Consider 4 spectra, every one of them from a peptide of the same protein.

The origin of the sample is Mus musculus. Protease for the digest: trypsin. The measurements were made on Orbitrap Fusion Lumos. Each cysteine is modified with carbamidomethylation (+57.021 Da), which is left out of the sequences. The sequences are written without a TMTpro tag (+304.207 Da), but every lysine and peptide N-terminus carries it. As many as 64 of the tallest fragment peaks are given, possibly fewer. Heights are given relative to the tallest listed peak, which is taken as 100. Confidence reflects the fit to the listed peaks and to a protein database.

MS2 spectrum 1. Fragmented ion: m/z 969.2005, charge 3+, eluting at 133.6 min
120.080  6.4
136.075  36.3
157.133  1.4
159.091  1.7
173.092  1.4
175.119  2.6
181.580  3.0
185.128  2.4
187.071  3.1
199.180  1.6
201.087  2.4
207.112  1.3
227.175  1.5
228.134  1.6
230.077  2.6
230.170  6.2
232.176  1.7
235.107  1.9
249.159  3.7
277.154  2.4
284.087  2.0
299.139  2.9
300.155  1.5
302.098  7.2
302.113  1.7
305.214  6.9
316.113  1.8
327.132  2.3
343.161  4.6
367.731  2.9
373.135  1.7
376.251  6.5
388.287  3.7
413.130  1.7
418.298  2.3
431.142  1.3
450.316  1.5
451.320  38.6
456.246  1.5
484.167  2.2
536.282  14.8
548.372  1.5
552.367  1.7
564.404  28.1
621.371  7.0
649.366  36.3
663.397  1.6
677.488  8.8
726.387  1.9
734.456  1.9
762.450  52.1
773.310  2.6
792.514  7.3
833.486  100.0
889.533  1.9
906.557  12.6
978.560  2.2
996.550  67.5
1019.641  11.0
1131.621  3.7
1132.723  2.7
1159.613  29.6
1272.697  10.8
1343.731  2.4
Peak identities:
451.32,y1
564.40,y2
677.49,y3
792.51,y4
906.56,y5
1019.64,y6
1132.72,y7
376.25,b1
536.28,b2
649.37,b3
762.45,b4
833.49,b5
996.55,b6
1159.61,b7
1272.70,b8
1343.73,b9
889.53,y5-NH3
621.37,a3
734.46,a4
1131.62,a7
157.13,internal IA-CO
173.09,internal AE-CO
185.13,internal IA
187.07,internal GE
199.18,internal II-CO
201.09,internal AE
207.11,internal AY-CO
227.18,internal II
228.13,internal IN
230.08,internal ND
235.11,internal AY
249.16,internal YI-CO
277.15,internal YI
284.09,internal EDG-H2O
299.14,internal YY-CO
300.16,internal GEI
302.10,internal EDG
316.11,internal AED
327.13,internal YY
343.16,internal IND
373.14,internal AEDG
431.14,internal EDGE
456.25,internal IIND
136.08,Y immonium
305.21,whole tag
Shortlist:
1. ACIIAYYIAEDGEIINDILK, firm

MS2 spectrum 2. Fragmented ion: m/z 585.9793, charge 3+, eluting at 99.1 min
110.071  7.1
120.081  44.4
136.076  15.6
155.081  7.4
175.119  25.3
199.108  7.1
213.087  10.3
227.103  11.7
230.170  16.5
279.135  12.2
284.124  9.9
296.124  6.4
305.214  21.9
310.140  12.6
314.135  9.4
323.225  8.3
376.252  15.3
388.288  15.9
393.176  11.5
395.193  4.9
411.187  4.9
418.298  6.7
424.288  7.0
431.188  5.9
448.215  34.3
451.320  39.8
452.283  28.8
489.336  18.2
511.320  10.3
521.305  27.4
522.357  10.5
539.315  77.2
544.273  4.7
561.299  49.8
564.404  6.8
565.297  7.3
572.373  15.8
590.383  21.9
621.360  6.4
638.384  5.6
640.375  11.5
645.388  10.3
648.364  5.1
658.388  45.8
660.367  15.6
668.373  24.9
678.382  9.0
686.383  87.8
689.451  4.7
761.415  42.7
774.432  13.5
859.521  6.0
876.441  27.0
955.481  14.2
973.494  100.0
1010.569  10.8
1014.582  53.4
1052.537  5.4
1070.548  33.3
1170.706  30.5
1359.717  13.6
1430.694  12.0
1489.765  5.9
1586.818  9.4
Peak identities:
175.12,y1
448.22,y4
561.30,y5
660.37,y6
761.42,y7
876.44,y8
973.49,y9
1070.55,y10
452.28,b1
539.32,b2
686.38,b3
431.19,y4-NH3
544.27,y5-NH3
955.48,y9-H2O
1052.54,y10-H2O
521.31,b2-H2O
668.37,b3-H2O
424.29,a1
511.32,a2
658.39,a3
213.09,internal PD
296.12,internal PDT-H2O
310.14,internal PPD
314.14,internal PDT
411.19,internal PPDT
120.08,F immonium
305.21,whole tag
Shortlist:
1. FSFPPDTVIGSER, firm

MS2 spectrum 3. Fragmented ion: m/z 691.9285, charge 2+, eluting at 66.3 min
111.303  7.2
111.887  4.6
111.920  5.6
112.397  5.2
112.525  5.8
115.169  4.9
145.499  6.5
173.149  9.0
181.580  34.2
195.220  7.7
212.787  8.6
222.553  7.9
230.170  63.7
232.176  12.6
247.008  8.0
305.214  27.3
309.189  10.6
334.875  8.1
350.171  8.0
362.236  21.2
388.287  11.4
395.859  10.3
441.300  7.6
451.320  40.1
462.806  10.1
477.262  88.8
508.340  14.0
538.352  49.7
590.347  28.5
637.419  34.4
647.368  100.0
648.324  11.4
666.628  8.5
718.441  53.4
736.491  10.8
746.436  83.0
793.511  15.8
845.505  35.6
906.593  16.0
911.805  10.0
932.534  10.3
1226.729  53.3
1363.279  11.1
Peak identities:
451.32,y1
538.35,y2
637.42,y3
736.49,y4
793.51,y5
906.59,y6
362.24,b1
477.26,b2
590.35,b3
647.37,b4
746.44,b5
845.51,b6
932.53,b7
718.44,a5
305.21,whole tag
Shortlist:
1. GDLGVVSK, firm

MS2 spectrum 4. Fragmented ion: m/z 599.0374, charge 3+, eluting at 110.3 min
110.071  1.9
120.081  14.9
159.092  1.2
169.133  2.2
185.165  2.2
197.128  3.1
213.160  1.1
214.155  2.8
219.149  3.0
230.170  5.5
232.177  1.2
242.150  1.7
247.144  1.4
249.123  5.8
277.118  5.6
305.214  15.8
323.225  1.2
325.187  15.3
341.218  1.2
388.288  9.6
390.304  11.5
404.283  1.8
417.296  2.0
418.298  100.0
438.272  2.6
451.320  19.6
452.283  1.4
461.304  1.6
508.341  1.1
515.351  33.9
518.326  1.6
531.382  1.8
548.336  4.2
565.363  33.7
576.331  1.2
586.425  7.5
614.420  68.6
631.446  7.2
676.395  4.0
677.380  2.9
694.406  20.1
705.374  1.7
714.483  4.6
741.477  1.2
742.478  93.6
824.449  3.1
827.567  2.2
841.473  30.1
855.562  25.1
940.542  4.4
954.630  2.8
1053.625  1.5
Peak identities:
451.32,y1
565.36,y2
694.41,y3
841.47,y4
940.54,y5
1053.63,y6
418.30,b1
515.35,b2
614.42,b3
742.48,b4
855.56,b5
954.63,b6
548.34,y2-NH3
676.40,y3-H2O
677.38,y3-NH3
824.45,y4-NH3
390.30,a1
586.43,a3
714.48,a4
827.57,a5
169.13,internal PV-CO
185.17,internal LV-CO
197.13,internal PV
213.16,internal LV
214.16,internal QL-CO
219.15,internal VF-CO
242.15,internal QL
247.14,internal VF
249.12,internal FE-CO
277.12,internal FE
325.19,internal PVQ
341.22,internal VQL
438.27,internal PVQL
120.08,F immonium
305.21,whole tag
Shortlist:
1. IPVQLVFENK, firm

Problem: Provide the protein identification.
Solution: CD109 antigen (Cd109, Q8R422).

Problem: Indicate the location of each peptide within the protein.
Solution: GDLGVVSK (183-190), ACIIAYYIAEDGEIINDILK (531-550), IPVQLVFENK (551-560), FSFPPDTVIGSER (884-896).

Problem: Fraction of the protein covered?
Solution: Residues covered: 51; residues in the protein: 1442; coverage: 4%.